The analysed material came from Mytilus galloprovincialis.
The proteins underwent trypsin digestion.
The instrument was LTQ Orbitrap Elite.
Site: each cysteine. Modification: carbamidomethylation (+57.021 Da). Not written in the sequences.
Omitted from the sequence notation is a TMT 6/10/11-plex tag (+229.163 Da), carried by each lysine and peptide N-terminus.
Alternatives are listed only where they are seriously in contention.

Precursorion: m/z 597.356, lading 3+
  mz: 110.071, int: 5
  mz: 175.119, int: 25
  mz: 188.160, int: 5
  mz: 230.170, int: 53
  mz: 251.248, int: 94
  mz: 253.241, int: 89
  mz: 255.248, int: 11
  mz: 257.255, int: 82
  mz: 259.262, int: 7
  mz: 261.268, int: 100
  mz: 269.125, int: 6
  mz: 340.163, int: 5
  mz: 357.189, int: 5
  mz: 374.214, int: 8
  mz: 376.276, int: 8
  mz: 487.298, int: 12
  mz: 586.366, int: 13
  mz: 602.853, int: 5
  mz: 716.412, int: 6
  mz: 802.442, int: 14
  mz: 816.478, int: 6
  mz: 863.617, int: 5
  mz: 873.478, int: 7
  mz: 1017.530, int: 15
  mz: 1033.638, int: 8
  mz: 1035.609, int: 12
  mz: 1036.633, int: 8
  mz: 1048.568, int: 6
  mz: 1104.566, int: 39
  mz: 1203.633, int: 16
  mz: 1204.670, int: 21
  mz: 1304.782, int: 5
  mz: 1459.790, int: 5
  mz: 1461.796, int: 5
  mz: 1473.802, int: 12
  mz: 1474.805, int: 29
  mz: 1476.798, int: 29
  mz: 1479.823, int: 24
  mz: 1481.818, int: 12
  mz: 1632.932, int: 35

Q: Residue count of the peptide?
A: Peptide length = 13 residues.

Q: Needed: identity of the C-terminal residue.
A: R, arginine.

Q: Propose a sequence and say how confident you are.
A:
#1 KVSGSASEVIAQR (0.99)

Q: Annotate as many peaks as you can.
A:
175.119: y1
230.170: tag ion
357.189: y3-NH3
374.214: y3
487.298: y4
586.366: y5
602.853: b8++
802.442: y7
873.478: y8
1017.530: y10
1104.566: y11
1203.633: y12

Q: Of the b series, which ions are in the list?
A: b8.

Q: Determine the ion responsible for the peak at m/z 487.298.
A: The peak at m/z 487.298 is y4: the last 4 residues (IAQR), charge 1+.

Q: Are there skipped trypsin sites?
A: missed=1; after K1.

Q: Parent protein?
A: Protein kinase domain-containing protein (MGAL_10B041998, A0A8B6DPF9), residues 477 to 489.